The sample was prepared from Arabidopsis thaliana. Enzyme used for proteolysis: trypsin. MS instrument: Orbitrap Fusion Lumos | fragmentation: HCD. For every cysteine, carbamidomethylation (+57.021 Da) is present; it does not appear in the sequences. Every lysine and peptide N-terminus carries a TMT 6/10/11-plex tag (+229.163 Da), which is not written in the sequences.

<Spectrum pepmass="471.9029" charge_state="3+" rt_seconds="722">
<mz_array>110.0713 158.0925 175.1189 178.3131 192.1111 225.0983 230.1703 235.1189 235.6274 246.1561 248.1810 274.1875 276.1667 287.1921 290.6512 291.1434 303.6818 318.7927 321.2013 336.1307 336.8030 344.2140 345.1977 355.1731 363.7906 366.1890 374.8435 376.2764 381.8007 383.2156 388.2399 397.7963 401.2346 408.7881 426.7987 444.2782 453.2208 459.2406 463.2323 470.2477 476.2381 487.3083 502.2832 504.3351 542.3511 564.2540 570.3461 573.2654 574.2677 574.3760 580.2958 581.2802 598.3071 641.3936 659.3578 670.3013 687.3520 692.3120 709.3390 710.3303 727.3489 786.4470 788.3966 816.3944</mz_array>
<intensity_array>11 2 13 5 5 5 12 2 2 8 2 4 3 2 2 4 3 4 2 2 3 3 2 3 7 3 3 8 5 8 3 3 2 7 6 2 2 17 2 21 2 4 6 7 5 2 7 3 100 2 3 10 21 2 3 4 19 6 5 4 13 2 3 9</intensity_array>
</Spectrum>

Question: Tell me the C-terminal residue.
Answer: Arginine (R).

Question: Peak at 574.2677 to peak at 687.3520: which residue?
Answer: Gap 113.0843: leucine or isoleucine (L/I), residue mass 113.0841.

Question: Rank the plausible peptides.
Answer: GGDDLEQSHAR
P(correct): 0.99

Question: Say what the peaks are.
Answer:
H immonium: 110.0713
y(1)-NH3: 158.0925
y(1): 175.1189
y(3) 2+: 192.1111
int(SH): 225.0983
intact tag: 230.1703
y(4) 2+: 235.6274
y(2): 246.1561
b(1): 287.1921
y(5)-H2O 2+: 290.6512
y(5)-NH3 2+: 291.1434
b(2): 344.2140
y(6)-H2O 2+: 355.1731
y(3)-NH3: 366.1890
y(3): 383.2156
y(4)-NH3: 453.2208
b(3): 459.2406
y(4): 470.2477
y(10) 2+: 564.2540
b(4): 574.2677
y(5)-H2O: 580.2958
y(5)-NH3: 581.2802
y(5): 598.3071
a(5): 659.3578
b(5): 687.3520
y(6)-H2O: 709.3390
y(6): 727.3489
a(6): 788.3966
b(6): 816.3944

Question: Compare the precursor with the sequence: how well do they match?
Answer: The expected m/z is 471.9022, making the error +1.5 ppm.

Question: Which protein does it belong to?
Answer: MACPF domain-containing protein CAD1 (CAD1, Q9C7N2), residues 251 to 261 (other genes whose proteins hold it: 2).